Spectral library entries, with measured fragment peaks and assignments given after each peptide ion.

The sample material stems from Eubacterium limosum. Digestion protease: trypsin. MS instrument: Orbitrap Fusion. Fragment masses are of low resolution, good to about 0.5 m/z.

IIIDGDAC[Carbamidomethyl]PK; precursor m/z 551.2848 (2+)
199.20	25	a2
227.28	26	b2
244.36	4	y2
267.16	4	?
295.16	4	?
340.39	4	b3
404.23	7	y3
429.40	4	?
438.39	16	?
451.03	5	?
455.42	8	b4
458.47	8	?
459.15	3	?
469.61	8	?
470.42	3	?
475.25	4	y4
495.00	4	?
497.29	4	?
498.22	8	?
507.57	3	?
510.54	4	?
515.59	10	?
516.49	21	?
517.23	4	?
518.25	8	?
523.94	4	?
524.95	5	?
529.46	4	?
530.67	8	?
532.67	5	?
533.65	5	?
534.42	9	?
538.78	6	?
539.89	15	?
541.58	8	?
542.49	29	precursor-H2O^2+
543.58	4	?
544.75	10	?
545.67	48	?
546.39	6	?
585.54	5	?
590.74	4	?
610.78	25	?
611.49	15	?
618.64	3	?
637.67	3	?
639.34	5	?
646.68	4	?
647.31	8	y6
648.24	8	?
671.74	4	?
675.86	3	?
694.42	7	?
703.76	12	?
705.09	6	?
712.46	13	?
724.23	3	?
732.95	6	?
762.29	30	y7
763.32	11	y7 isotope
806.56	6	?
858.15	3	?
875.47	100	y8
876.51	49	y8 isotope
How sure: 99%

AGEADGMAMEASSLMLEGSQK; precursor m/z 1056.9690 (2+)
419.28	41	y4
548.30	31	y5
661.31	41	y6
680.36	22	?
703.18	32	b8
792.35	72	y7
793.34	35	y7 isotope
816.31	27	b9-H2O
822.75	55	?
823.44	39	?
827.40	48	?
832.49	36	?
833.54	23	?
834.33	30	b9
851.19	54	?
905.41	39	y8
963.30	42	b10
992.42	70	y9
993.49	19	y9 isotope
1022.26	26	?
1023.24	21	?
1031.98	20	?
1033.61	19	?
1034.45	23	b11
1035.41	21	?
1036.53	19	?
1039.13	100	?
1043.74	25	?
1048.12	77	precursor-H2O^2+
1049.07	20	?
1079.49	95	y10
1080.53	44	y10 isotope
1081.44	17	?
1121.39	24	b12
1150.54	93	y11
1151.55	47	y11 isotope
1175.14	33	?
1270.71	19	?
1279.62	86	y12
1280.52	50	y12 isotope
1283.57	22	?
1289.46	20	?
1303.51	25	b14-H2O
1304.42	17	b14-H2O isotope
1321.49	19	b14
1410.65	61	y13
1411.50	69	?
1412.62	30	?
1436.49	24	?
1470.65	24	?
1481.61	76	y14
1482.71	38	y14 isotope
1483.64	37	?
1505.68	33	?
1506.75	24	?
1524.60	29	?
1565.61	31	b16
1566.66	21	b16 isotope
1669.78	47	y16
1670.81	24	y16 isotope
1671.70	20	?
1694.47	81	?
1695.53	26	?
1784.58	21	?
How sure: 99%